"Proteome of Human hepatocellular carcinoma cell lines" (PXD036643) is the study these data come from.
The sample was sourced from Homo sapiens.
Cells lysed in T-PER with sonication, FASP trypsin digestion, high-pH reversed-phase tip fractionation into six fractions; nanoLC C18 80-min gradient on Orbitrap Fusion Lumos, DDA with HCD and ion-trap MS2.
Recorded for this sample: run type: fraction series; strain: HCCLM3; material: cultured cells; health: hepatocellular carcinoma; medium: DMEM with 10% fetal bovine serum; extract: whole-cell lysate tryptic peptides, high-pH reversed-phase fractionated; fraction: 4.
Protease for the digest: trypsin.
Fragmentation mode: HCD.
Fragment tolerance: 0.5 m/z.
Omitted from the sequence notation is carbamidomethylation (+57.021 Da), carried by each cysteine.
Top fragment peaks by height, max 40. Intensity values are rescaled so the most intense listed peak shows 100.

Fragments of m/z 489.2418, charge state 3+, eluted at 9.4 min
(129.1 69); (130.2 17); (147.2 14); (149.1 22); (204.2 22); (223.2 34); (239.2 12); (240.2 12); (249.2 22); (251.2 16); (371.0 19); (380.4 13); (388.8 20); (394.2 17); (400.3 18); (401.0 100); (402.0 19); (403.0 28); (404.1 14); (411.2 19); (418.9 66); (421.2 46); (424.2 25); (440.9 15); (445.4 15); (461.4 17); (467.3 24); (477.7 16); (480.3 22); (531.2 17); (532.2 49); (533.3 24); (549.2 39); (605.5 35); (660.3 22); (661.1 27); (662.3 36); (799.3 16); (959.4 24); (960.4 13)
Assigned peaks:
ion	m/z
y1-H2O or b2(2+)	129.1
y1	147.2
y2	204.2
b2-H2O	239.2
b2-NH3	240.2
b3	394.2
y7(2+)	400.3
b6(2+)	403.0
y4	421.2
y8(2+)	480.3
y5-H2O	531.2
y5-NH3	532.2
y5	549.2
y10(2+)	605.5
b11(2+)	660.3
y6	662.3
y7	799.3
y8	959.4
y8 13C	960.4
Top hit: KQHICHIQGCGK [99%]
Elemental formula: C60H100N22O17S2
Calculated monoisotopic mass: 1464.7078 Da
Precursor error: -2.9 ppm
Explained intensity: 48%
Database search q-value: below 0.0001
Species: Homo sapiens